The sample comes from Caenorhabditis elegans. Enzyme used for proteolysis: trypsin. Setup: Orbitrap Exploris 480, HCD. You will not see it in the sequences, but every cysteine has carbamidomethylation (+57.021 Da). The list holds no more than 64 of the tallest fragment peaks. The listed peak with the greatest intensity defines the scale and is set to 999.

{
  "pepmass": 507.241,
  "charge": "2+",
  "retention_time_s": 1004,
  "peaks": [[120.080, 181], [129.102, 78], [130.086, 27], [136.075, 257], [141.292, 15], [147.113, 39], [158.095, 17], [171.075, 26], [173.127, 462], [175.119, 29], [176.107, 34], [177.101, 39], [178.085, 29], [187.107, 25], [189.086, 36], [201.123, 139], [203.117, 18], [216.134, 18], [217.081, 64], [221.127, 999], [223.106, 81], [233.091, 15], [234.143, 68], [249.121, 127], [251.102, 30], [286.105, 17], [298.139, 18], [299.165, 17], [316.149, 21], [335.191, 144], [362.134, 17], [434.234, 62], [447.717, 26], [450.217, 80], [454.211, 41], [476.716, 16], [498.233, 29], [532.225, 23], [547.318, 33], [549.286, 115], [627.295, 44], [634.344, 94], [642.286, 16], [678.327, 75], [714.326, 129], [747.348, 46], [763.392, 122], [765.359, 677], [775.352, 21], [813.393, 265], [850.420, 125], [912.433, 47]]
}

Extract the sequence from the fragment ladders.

Precursor (2+) at m/z 507.241: neutral mass 1012.467 Da.

y ladder from the C-terminus, baseline water + proton = 19.018:
y1 147.113: +128.095 = K
y2 234.143: +87.030 = S
y3 335.191: +101.048 = T
y4 450.217: +115.026 = D
y5 549.286: +99.069 = V
y6 678.327: +129.041 = E
y7 765.359: +87.032 = S
y8 912.433: +147.074 = F
Subtracting the last y ion from MH+: 101.04 = T

The peptide TFSEVDTSK is the match, with a theoretical mass of 1012.471 Da.

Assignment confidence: almost certain
Annotation: 120.080 imm(F) | 129.102 y1-H2O | 130.086 y1-NH3 | 147.113 y1 | 171.075 internal TS-H2O | 189.086 internal TS | 216.134 y2-H2O | 217.081 internal SE | 221.127 a2 | 234.143 y2 | 249.121 b2 | 298.139 internal SEV-H2O | 316.149 internal SEV | 335.191 y3 | 450.217 y4 | 498.233 precursor-H2O^2 | 549.286 y5 | 678.327 y6 | 747.348 y7-H2O | 765.359 y7 | 912.433 y8